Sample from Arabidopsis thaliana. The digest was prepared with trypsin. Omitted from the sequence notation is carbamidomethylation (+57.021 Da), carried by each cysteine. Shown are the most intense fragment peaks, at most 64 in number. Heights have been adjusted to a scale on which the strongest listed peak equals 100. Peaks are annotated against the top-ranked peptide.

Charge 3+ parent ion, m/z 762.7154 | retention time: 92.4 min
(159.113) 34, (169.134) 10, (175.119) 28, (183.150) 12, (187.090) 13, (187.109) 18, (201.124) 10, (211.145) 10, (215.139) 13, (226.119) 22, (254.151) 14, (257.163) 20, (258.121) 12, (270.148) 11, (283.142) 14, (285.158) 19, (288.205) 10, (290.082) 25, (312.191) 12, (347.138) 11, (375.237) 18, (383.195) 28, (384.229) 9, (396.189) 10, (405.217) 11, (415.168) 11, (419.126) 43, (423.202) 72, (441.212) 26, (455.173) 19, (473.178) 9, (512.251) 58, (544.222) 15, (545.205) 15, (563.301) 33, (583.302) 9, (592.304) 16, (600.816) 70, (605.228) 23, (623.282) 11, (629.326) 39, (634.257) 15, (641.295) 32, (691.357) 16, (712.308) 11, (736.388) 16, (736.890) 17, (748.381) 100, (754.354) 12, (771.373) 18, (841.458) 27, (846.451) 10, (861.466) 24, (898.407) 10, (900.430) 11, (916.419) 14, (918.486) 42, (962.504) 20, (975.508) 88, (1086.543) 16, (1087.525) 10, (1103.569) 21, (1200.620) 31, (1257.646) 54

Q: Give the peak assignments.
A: 175.119 -> y1 | 288.205 -> y2 | 375.237 -> y3 | 563.301 -> y5 | 691.357 -> y6 | 748.381 -> y7 | 861.466 -> y8 | 918.486 -> y9 | 975.508 -> y10 | 1103.569 -> y11 | 1200.620 -> y12 | 600.816 -> y12^2 | 1257.646 -> y13 | 629.326 -> y13^2 | 736.388 -> y15^2 | 841.458 -> y17^2 | 187.109 -> b2 | 347.138 -> b3 | 605.228 -> b5 | 916.419 -> b8 | 1086.543 -> y11-NH3 | 592.304 -> y12-NH3^2 | 898.407 -> b8-H2O | 159.113 -> a2 | 183.150 -> int PI-CO | 201.124 -> int SI | 211.145 -> int PI | 215.139 -> int IT | 226.119 -> int PQ | 283.142 -> int GPQ | 285.158 -> int GGLG | 290.082 -> int CE | 312.191 -> int PIT | 419.126 -> int CEE | 736.890 -> y15^2 13C

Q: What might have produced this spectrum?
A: SVCEEPITLGPQGGLGQGMSIR [99%]